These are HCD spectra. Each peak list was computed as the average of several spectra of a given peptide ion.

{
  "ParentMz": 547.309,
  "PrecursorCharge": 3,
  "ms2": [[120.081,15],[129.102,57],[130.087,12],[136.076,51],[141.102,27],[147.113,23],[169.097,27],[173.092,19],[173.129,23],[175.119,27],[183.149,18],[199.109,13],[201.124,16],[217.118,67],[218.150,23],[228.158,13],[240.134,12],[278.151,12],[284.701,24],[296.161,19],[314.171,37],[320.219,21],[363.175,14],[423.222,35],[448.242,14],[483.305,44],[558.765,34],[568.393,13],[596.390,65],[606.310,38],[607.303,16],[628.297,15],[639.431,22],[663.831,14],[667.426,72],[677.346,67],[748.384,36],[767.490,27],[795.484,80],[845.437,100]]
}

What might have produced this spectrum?
VRNLLAQPAAGTTEAK
Match confidence: 99%

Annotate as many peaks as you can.
b2-NH3(2+)	120.08
y1-H2O	129.10
y1-NH3	130.09
int(PA-CO)	141.10
y1	147.11
int(PA)	169.10
y2-NH3	201.12
y2	218.15
int(PAA)	240.13
y9(2+)	423.22
y4	448.24
b4	483.31
a5	568.39
b5	596.39
y6	606.31
y6 isotope	607.30
a6	639.43
b6	667.43
y7	677.35
y8	748.38
a7	767.49
b7	795.48
y9	845.44

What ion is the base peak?
The signal at m/z 845.437 corresponds to y9, namely the last 9 residues (PAAGTTEAK), charge 1+.

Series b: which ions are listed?
b4, b5, b6 and b7.